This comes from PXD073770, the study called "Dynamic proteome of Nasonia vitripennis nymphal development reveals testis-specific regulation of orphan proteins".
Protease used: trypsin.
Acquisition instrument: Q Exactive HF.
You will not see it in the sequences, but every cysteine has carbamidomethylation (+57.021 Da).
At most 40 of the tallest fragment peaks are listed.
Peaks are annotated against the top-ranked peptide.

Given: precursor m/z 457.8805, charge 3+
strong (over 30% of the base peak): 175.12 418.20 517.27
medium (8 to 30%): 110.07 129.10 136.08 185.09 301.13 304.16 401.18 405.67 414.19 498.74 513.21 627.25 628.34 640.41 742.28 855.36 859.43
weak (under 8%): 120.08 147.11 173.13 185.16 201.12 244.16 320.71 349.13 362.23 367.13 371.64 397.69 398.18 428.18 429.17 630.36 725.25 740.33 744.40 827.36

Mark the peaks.
ion	m/z
y1+ +R	175.12
y2+ +E	304.16
y3+ +N	418.20
y4+ +V	517.27
y5+ +L	630.36
y6+ +N	744.40
y7+ +D	859.43
y8++ +H	498.74
b4+	513.21
b6+ +DN	742.28
b6++	371.64
b7+ +L	855.36
b7++	428.18
y3-NH3+	401.18
b6-NH3+	725.25
a2+	185.09
a7+	827.36
int. YH	301.13
int. HDN	367.13
int. PYH	398.18
int. PYHDN	627.25
imm H	110.07
imm Y	136.08

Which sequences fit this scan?
DPYHDNLVNER
Chance of being right: 99%

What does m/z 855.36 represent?
What appears at m/z 855.36 is b7+, namely the first 7 residues (DPYHDNL), charge 1+.

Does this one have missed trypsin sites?
None were missed.